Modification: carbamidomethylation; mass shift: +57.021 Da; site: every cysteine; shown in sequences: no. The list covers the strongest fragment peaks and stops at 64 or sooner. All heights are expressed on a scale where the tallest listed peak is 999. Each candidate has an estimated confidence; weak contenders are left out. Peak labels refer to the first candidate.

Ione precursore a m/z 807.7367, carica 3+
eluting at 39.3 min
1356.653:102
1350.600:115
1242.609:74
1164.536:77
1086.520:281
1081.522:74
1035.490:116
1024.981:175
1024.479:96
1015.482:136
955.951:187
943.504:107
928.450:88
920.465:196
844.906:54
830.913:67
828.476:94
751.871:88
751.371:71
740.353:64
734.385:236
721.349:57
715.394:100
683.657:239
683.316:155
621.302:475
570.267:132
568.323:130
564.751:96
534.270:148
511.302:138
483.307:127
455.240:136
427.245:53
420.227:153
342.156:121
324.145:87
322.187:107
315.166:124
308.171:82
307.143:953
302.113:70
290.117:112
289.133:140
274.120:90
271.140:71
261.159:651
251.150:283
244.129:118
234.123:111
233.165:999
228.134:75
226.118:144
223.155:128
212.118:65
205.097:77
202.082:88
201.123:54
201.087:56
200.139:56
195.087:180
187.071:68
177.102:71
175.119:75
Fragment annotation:
307.143: y2
420.227: y3
534.270: y4
621.302: y5
734.385: y6
920.465: y7
1035.490: y8
1164.536: y9
1350.600: y11
955.951: y16(2+)
1024.479: y17(2+)
261.159: b2
511.302: b4
568.323: b5
715.394: b6
828.476: b7
943.504: b8
751.371: b13(2+)
289.133: y2-H2O
290.117: y2-NH3
844.906: y14-H2O(2+)
1015.482: y17-H2O(2+)
233.165: a2
483.307: a4
177.102: internal GF-CO
187.071: internal GE
195.087: internal HG
200.139: internal NI-CO
201.123: internal LS
202.082: internal SN
205.097: internal GF
223.155: internal IH-CO
228.134: internal NI
244.129: internal DK
251.150: internal IH
274.120: internal IC
302.113: internal DW
308.171: internal IHG
315.166: internal KGE
342.156: internal HGF
455.240: internal IHGF
751.871: b13(2+) isotope
1024.981: y17(2+) isotope
Peptide call: FIIHGFIDKGEEDWLSNICK
Reliability: 99%
Alternative assignments: none
Modifications: only the fixed ones | Formula: C111H165N27O32S | Calculated mass: 2420.1835 Da | Explained intensity: 78% | Neutral mass: 2420.188 Da

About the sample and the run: Digestion of the proteins employed trypsin. The instrument in this experiment was Q Exactive; ions were fragmented by HCD.